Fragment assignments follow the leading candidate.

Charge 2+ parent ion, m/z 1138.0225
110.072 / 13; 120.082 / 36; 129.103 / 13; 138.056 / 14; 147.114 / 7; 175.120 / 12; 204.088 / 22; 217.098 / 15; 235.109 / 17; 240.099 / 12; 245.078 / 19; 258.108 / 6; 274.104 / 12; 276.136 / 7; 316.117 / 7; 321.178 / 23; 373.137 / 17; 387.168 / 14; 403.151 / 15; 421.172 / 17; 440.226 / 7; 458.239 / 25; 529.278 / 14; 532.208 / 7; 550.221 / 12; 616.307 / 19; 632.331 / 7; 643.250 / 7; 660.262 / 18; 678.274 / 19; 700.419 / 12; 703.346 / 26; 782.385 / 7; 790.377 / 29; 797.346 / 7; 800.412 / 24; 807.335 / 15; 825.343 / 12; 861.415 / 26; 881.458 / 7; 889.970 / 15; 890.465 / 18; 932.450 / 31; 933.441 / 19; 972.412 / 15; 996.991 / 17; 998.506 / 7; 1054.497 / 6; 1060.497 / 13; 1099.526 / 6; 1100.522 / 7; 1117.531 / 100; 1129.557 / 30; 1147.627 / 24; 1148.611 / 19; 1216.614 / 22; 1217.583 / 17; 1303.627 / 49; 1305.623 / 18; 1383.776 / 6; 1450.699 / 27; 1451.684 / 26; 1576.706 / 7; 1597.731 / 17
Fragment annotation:
y1: 147.11
y3: 321.18
y4: 458.24
y5: 529.28
y6: 616.31
y7: 703.35
y8: 790.38
y9: 861.42
y10: 932.45
y11: 1060.50
y12: 1117.53
y13: 1216.61
y14: 1303.63
y15: 1450.70
b2: 235.11
b4: 421.17
b5: 550.22
b6: 678.27
b7: 825.34
b8: 972.41
y1-18: 129.10
y4-18: 440.23
y12-18: 1099.53
b2-18: 217.10
b5-18: 532.21
b6-18: 660.26
b7-18: 807.34
a7: 797.35
int EQ-18: 240.10
int DE: 245.08
int EQ: 258.11
int SAD: 274.10
int QF: 276.14
int ADE: 316.12
int DEQ: 373.14
int SADE: 403.15
imm(H): 110.07
imm(F): 120.08
y12-18 isotope: 1100.52
Suggested sequence: FSADEQFFSVGQAASSSAHSSK (confident, 99%)
Chemical formula: C98H143N27O36 | Calculated monoisotopic mass: 2274.0189 Da | Error: +5.1 ppm | Cleavages seen: 18 of 21 | Protein: Phosphorylase b kinase regulatory subunit alpha, liver isoform (PHKA2, P46019) | Protein positions: 1014-1035 | Neutral mass: 2274.030 Da | Stretches of unproven order: F1-S2, A3-D4

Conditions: Organism: Homo sapiens. Recorded for this sample: method: Q Exactive, LC-MS/MS. Proteins were proteolysed with trypsin. Fragmentation mode: HCD.